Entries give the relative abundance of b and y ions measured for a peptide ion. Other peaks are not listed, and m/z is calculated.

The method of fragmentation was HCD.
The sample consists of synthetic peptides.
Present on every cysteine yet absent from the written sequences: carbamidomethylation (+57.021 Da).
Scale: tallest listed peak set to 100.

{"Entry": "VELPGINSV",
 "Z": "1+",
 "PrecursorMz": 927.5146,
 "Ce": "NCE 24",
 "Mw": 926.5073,
 "peakList": [[342.202, 1, "b3"], [496.277, 4, "b5"], [586.320, 100, "y6"], [609.361, 21, "b6"], [699.404, 21, "y7"], [723.404, 8, "b7"], [810.436, 6, "b8"]]}

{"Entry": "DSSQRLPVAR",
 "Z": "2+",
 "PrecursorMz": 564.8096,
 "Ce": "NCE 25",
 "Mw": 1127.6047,
 "peakList": [[175.119, 8, "y1"], [442.277, 4, "y4"], [463.780, 1, "y8++"], [507.296, 100, "y9++"], [555.361, 3, "y5"], [574.258, 2, "b5"], [687.342, 2, "b6"], [883.463, 2, "b8"], [954.500, 6, "b9"]]}

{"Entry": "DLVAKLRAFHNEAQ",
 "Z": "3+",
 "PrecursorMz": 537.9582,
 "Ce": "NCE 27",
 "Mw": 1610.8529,
 "peakList": [[147.076, 72, "y1"], [218.114, 26, "y2"], [229.118, 50, "b2"], [328.187, 13, "b3"], [347.156, 1, "y3"], [398.756, 1, "b7++"], [399.224, 3, "b4"], [461.199, 3, "y4"], [543.278, 3, "y9++"], [576.338, 18, "b10++"], [607.325, 11, "y10++"], [633.359, 16, "b11++"], [642.844, 59, "y11++"], [692.378, 88, "y12++"], [697.881, 57, "b12++"], [733.399, 100, "b13++"], [1014.609, 2, "b9"], [1151.668, 1, "b10"]]}

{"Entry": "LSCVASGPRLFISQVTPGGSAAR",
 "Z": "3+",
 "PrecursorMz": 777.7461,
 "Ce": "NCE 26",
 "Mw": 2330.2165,
 "peakList": [[201.123, 7, "b2"], [308.164, 26, "y7++"], [358.688, 16, "y8++"], [361.154, 9, "b3"], [460.222, 5, "b4"], [461.247, 2, "y5"], [518.268, 7, "y6"], [521.279, 2, "b10++"], [531.260, 2, "b5"], [594.813, 12, "b11++"], [615.321, 100, "y7"], [651.355, 7, "b12++"], [675.313, 2, "b7"], [694.871, 5, "b13++"], [702.386, 5, "y14++"], [716.369, 72, "y8"], [758.901, 12, "b14++"], [808.435, 14, "b15++"], [815.437, 28, "y9"], [828.963, 7, "y16++"], [857.473, 12, "y17++"], [858.959, 14, "b16++"], [900.989, 35, "y18++"], [928.467, 9, "b9"], [936.508, 42, "y19++"], [943.496, 9, "y10"], [986.042, 16, "y20++"], [1008.023, 5, "b20++"], [1030.528, 12, "y11"], [1041.551, 5, "b10"], [1043.541, 9, "b21++"], [1066.057, 9, "y21++"], [1109.573, 5, "y22++"], [1143.612, 2, "y12"], [1188.619, 9, "b11"], [1301.703, 14, "b12"], [1388.735, 7, "b13"], [1716.910, 5, "b16"]]}

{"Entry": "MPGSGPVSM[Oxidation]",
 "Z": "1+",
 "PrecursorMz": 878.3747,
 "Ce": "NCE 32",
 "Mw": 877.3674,
 "peakList": [[166.053, 16, "y1"], [229.101, 10, "b2"], [253.085, 100, "y2"], [286.122, 6, "b3"], [352.154, 5, "y3"], [373.154, 16, "b4"], [430.175, 29, "b5"], [449.206, 89, "y4"], [506.228, 44, "y5"], [527.228, 7, "b6"], [593.260, 10, "y6"], [626.297, 62, "b7"], [650.281, 13, "y7"], [713.329, 23, "b8"], [747.334, 81, "y8"]]}

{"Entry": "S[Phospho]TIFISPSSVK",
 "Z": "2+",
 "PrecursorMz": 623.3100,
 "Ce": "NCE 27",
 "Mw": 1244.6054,
 "peakList": [[147.113, 2, "y1"], [269.053, 3, "b2"], [333.213, 1, "y3"], [382.137, 22, "b3"], [432.745, 4, "y8++"], [489.287, 3, "y9++"], [517.298, 12, "y5"], [529.206, 3, "b4"], [604.330, 63, "y6"], [717.414, 43, "y7"], [864.483, 100, "y8"], [977.567, 8, "y9"]]}

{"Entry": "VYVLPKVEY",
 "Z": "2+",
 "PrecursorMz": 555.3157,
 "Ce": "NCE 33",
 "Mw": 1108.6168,
 "peakList": [[182.081, 20, "y1"], [263.139, 83, "b2"], [311.124, 2, "y2"], [318.174, 2, "y5++"], [362.207, 19, "b3"], [410.192, 2, "y3"], [475.292, 1, "b4"], [538.287, 7, "y4"], [635.340, 100, "y5"], [700.439, 2, "b6"], [748.424, 32, "y6"], [847.492, 20, "y7"], [928.550, 2, "b8"], [1010.556, 5, "y8"]]}

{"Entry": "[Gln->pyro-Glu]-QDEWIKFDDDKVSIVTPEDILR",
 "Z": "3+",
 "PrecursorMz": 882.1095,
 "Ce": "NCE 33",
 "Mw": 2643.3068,
 "peakList": [[175.119, 15, "y1"], [227.066, 3, "b2"], [288.203, 3, "y2"], [356.109, 7, "b3"], [371.708, 12, "y6++"], [401.287, 30, "y3"], [422.232, 3, "y7++"], [516.314, 11, "y4"], [542.188, 90, "b4"], [621.359, 1, "y11++"], [645.357, 5, "y5"], [655.272, 16, "b5"], [685.406, 2, "y12++"], [702.309, 8, "b11++"], [742.409, 98, "y6"], [751.844, 19, "b12++"], [795.360, 15, "b13++"], [800.433, 4, "y14++"], [843.457, 93, "y7"], [851.902, 4, "b14++"], [930.436, 11, "b7"], [942.525, 100, "y8"], [995.528, 13, "y17++"], [1045.463, 10, "b8"], [1052.070, 3, "y18++"], [1055.609, 29, "y9"], [1142.642, 100, "y10"], [1160.490, 14, "b9"], [1241.710, 22, "y11"], [1275.516, 21, "b10"], [1403.611, 9, "b11"], [1502.680, 2, "b12"]]}